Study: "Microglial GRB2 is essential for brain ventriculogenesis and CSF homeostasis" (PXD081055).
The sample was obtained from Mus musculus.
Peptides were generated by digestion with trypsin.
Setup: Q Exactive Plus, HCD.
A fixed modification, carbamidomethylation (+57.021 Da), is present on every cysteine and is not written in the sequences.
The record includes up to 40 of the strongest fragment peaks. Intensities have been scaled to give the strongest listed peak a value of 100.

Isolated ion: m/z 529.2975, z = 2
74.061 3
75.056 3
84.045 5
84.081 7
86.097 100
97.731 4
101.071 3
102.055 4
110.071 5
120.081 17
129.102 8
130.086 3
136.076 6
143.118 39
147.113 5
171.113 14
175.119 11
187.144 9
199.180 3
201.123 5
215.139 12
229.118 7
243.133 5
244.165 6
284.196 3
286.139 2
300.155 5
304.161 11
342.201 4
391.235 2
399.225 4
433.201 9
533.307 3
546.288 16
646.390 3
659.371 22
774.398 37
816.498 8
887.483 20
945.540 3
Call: GIIDLIEER
Assignment confidence: very strong
Modified residues: none; Theoretical neutral mass: 1056.5815 Da; Explained intensity: 71%; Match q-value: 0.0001; Protein's organism: Mus musculus; Order not fixed by the main ion series: G1-I2
Fragment assignments: 84.045: imm(E-H2O), 86.097: imm(L/I), 102.055: imm(E), 143.118: a2+, 171.113: b2+, 175.119: y1+, 201.123: internal ID-CO, 229.118: internal ID, 284.196: b3+, 304.161: y2+, 342.201: internal IID, 399.225: b4+, 433.201: y3+, 546.288: y4+, 659.371: y5+, 774.398: y6+, 887.483: y7+
Looks chimeric with: IEGLLAAFPK (2+, m/z 529.82): 147.113: y1+, 243.133: b2+, 244.165: y2+, 300.155: b3+, 391.235: y3+, 533.307: y5+, 646.390: y6+, 816.498: y8+, 945.540: y9+